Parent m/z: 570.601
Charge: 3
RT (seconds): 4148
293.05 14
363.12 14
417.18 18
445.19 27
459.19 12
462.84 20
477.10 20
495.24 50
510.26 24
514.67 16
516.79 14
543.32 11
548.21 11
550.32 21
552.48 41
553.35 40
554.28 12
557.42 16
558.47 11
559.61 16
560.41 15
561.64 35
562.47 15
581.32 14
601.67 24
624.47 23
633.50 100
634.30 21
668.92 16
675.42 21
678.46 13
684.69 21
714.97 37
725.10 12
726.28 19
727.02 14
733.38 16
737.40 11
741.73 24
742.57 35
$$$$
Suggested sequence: (-17.03)-QGLYEPDMDKFIDR [0.90]
Modifications: cyclisation to pyroglutamate on the N-terminus | Elemental formula: C76H112N18O25S | Monoisotopic mass: 1708.7767 Da | Share of listed intensity explained: 27% | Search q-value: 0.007 | Protein match: PmbA protein (SAMN02745229_01035, A0A1M5WJE8) | Protein positions: 109-122 | Organism: Butyrivibrio fibrisolvens | Observed mass: 1708.781 Da | Order taken from the database: Q1-L3, E5-D7, F11-R14
Peak identities:
- b4, 445.19
- b8^2, 459.19
- y7^2, 462.84
- b9^2, 516.79
- y4, 550.32
- y10^2, 633.50
- y5, 678.46
- y11^2, 714.97

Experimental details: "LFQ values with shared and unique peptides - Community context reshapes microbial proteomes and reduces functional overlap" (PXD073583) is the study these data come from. Experimental condition: medium: YCFA medium. Proteolytic enzyme: trypsin. Peptides were fragmented with CID. Expect fragment mass errors of up to 0.5 m/z.